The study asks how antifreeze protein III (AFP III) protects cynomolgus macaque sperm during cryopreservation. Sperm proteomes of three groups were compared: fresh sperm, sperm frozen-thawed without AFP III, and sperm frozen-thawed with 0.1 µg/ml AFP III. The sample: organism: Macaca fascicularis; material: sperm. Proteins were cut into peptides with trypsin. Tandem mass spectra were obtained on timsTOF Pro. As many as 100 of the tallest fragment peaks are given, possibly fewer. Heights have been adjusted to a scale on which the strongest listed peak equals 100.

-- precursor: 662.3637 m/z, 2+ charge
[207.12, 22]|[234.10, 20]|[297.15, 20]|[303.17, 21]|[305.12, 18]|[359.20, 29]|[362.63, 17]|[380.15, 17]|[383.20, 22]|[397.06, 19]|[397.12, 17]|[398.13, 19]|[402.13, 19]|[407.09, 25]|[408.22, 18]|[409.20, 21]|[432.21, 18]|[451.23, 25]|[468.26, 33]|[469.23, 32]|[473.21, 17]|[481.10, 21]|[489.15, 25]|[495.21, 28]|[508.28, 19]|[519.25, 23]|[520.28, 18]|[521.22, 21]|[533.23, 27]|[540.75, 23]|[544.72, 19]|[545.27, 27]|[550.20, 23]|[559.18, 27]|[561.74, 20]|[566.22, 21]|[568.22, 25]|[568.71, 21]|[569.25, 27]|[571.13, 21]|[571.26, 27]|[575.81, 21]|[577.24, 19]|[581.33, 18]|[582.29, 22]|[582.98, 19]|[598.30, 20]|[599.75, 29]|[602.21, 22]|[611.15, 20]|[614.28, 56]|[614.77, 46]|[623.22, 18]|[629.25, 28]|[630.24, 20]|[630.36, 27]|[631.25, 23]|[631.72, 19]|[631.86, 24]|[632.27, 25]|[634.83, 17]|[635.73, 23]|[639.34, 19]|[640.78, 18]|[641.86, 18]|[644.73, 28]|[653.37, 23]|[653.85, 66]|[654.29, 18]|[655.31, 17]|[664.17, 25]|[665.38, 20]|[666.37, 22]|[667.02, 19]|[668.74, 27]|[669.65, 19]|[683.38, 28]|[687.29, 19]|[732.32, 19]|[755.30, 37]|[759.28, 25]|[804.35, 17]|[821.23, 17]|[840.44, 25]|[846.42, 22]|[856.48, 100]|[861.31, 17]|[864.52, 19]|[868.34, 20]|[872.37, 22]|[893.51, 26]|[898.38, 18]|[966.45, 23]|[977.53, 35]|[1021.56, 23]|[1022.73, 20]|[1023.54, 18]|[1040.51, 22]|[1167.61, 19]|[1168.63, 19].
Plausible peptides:
1. RPVDITPLEQR (strong, 90%)
Monoisotopic mass: 1322.7306 Da
Mass error: -13.4 ppm
Matched intensity: 16%
Cleavages seen: 5 of 10
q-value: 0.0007
Interpreted peaks:
303.17: y2
432.21: y3
451.23: b4-NH3
468.26: b4
575.81: y10-NH3++
581.33: b5
653.37: precursor-H2O++
653.85: precursor-NH3++
856.48: y7
1021.56: b9
1167.61: y10